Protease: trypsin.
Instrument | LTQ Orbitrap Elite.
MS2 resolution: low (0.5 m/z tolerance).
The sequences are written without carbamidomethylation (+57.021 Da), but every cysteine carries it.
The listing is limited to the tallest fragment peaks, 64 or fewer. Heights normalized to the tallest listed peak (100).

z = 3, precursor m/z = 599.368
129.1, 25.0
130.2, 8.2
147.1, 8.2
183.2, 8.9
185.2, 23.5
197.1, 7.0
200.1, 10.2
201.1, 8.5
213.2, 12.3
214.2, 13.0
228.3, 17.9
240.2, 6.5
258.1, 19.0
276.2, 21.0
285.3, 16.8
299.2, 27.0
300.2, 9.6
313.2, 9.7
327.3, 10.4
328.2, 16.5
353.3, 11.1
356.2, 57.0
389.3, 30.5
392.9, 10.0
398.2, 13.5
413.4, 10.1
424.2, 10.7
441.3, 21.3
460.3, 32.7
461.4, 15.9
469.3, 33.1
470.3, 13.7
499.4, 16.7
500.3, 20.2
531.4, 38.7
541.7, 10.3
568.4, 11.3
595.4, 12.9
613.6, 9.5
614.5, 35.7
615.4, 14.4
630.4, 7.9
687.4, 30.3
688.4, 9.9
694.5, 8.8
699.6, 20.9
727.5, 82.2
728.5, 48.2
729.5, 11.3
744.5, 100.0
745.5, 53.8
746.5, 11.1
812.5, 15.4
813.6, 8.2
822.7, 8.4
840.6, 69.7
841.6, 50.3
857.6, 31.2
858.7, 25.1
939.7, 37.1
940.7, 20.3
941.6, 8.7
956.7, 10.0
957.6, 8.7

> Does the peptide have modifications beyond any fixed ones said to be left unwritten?
No, none to report.

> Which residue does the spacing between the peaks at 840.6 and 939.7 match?
A residue mass of 99.1, that of valine (V), matches the observed gap of 99.1.

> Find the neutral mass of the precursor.
1795.082 Da, which is the difference m/z − 1.00728 multiplied by 3.

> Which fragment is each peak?
y1 +K (147.1); y2 +E (276.2); y3 +I (389.3); y4 +A (460.3); y5 +A (531.4); y6 +V (630.4); y7 +G (687.4); y8 +G (744.5); y9 +L (857.6); y10 +V (956.7); b2 +KV (228.3); b5 +SLA (499.4); b6 +D (614.5); b7 +L (727.5); b8 +I (840.6); b9 +V (939.7); y1-18 (129.1); a2 (200.1); a8 (812.5); b6 13C (615.4); y7 13C (688.4); b7 13C (728.5); y8 13C (745.5); b9 13C (940.7)

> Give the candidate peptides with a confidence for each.
- KVSLADLIVLGGVAAIEK (confidence 99%)

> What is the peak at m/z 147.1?
The annotation at m/z 147.1 is y1, which stands for the last residue (K), charge 1+.

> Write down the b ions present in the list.
b2, b5, b6, b7, b8 and b9.